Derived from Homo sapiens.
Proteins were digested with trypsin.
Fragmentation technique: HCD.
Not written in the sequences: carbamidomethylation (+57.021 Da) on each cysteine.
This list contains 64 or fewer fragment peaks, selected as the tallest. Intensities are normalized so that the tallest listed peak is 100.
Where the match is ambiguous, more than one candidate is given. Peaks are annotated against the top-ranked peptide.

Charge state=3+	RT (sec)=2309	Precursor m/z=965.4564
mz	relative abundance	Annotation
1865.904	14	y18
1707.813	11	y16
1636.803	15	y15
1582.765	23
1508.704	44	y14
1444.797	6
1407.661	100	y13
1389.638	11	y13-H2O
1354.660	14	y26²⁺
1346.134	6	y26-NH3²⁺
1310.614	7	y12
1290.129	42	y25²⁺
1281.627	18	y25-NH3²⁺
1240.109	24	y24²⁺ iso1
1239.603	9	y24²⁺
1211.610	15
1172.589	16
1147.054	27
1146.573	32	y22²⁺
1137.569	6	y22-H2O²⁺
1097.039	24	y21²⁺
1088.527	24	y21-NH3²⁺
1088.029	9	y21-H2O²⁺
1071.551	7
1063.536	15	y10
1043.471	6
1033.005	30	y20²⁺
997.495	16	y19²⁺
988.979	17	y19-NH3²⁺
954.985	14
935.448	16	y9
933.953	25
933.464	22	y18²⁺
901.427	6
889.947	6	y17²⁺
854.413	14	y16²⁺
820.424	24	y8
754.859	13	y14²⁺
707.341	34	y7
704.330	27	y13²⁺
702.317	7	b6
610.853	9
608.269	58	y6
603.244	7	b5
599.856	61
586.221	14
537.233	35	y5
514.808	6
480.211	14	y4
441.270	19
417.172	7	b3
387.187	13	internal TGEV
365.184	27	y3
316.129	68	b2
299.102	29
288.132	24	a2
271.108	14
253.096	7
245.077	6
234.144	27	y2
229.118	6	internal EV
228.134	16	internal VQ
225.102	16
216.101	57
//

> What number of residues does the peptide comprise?
Residue count: 27.

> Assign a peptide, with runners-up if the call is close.
WETGEVQAQSAAKTPSCKDIVAGDMSK - 99%